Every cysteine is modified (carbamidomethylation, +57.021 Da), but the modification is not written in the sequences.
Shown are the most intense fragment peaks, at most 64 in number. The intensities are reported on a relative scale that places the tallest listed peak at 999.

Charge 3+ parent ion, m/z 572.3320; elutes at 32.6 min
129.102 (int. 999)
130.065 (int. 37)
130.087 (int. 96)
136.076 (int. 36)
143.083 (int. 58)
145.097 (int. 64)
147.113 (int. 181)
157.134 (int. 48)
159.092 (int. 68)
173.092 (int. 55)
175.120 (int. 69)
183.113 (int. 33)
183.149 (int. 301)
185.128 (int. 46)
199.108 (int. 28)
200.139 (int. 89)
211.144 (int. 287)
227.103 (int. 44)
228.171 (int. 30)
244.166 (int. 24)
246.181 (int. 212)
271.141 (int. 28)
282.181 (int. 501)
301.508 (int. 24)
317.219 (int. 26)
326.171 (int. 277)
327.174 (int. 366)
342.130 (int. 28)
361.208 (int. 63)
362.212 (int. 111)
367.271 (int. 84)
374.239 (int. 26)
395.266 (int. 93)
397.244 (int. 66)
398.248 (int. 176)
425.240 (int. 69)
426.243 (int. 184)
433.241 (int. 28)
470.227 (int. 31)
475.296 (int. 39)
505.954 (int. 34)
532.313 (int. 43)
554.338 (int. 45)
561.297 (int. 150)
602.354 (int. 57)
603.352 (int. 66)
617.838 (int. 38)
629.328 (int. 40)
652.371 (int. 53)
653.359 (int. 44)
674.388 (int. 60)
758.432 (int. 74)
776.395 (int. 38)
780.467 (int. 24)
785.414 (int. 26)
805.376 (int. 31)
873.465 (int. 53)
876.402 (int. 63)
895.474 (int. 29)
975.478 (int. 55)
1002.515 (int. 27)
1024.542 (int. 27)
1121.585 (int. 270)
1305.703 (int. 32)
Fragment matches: y1 +K = 147.113, y2 +V = 246.181, y3 +A = 317.219, y6 +TYA = 652.371, y7 +K = 780.467, y8 +D = 895.474, y9 +E = 1024.542, y10 +P = 1121.585, y10^2 = 561.297, y11^2 +L = 617.838, y12 +A = 1305.703, y12^2 = 653.359, y14^2 +PL = 758.432, y14^3 = 505.954, b2 +AK = 200.139, b10^2 = 532.313, y1-H2O = 129.102, y1-NH3 = 130.087, y2-H2O = 228.171, b2-NH3 = 183.113, int. PLA = 282.181, int. PED = 342.130, int. PLAL = 395.266, int. PEDK = 470.227, immonium Y = 136.076
Plausible peptides:
1) AKPLALPEDKTYAAVK (99%)
Modified residues: none; Mass error: +4.5 ppm; Intensity explained: 50%; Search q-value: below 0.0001; From protein: Pyruvate dehydrogenase E1 component (aceE, A0ABY6I4J5); Order taken from the database: A1-K2, P3-L4, T11-A13

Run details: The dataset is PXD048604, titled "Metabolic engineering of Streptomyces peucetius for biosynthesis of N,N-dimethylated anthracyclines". In terms of species, the sample is from Streptomyces peucetius subsp. caesius. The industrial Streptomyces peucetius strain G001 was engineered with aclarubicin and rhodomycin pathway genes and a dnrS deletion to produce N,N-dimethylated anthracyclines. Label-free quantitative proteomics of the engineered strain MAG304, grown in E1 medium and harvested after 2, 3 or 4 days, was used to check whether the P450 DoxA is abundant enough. Peptides were generated by digestion with trypsin. Precursors were fragmented using HCD; instrument: Q Exactive HF.